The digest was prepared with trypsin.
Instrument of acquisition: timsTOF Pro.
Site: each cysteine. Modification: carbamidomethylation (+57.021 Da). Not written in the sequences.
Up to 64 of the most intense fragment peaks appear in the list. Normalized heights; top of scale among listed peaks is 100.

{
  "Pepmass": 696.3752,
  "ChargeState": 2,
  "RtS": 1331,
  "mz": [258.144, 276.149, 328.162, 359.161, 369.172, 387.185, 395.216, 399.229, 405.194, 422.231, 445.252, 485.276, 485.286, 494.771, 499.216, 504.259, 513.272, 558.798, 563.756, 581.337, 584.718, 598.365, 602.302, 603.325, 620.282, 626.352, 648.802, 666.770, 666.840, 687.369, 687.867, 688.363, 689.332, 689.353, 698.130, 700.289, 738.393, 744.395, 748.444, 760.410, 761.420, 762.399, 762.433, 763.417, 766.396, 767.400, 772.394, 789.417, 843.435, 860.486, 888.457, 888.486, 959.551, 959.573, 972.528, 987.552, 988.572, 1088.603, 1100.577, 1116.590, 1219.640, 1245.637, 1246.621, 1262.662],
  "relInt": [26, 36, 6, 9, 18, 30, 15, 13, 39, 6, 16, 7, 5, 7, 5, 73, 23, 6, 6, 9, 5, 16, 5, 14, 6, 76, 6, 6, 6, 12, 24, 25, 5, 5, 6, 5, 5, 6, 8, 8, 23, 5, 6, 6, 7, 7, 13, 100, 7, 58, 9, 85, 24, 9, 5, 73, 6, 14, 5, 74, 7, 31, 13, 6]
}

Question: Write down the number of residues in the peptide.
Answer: Residue count: 11.

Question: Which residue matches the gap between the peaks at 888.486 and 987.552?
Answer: Observed difference: 99.066. Matching residue: valine (V). Residue mass: 99.068.

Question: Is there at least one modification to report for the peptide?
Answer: No, none.

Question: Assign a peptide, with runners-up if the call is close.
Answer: RLENLYVVEEK
P(correct): 99%

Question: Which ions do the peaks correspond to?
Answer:
y2: 276.149
y3: 405.194
y4: 504.259
y5: 603.325
y6: 766.396
b3: 399.229
b4: 513.272
b5: 626.352
b6: 789.417
b6^2+: 395.216
b7: 888.486
b8: 987.552
b9: 1116.590
b9^2+: 558.798
b10: 1245.637
y2-18: 258.144
y3-18: 387.185
b6-17: 772.394
b8-18^2+: 485.276
a6: 761.420
a7: 860.486
a8: 959.551
a9: 1088.603
precursor-18^2+: 687.369
precursor-17^2+: 687.867
precursor-17^2+ iso1: 688.363

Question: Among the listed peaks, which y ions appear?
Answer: y2, y3, y4, y5 and y6.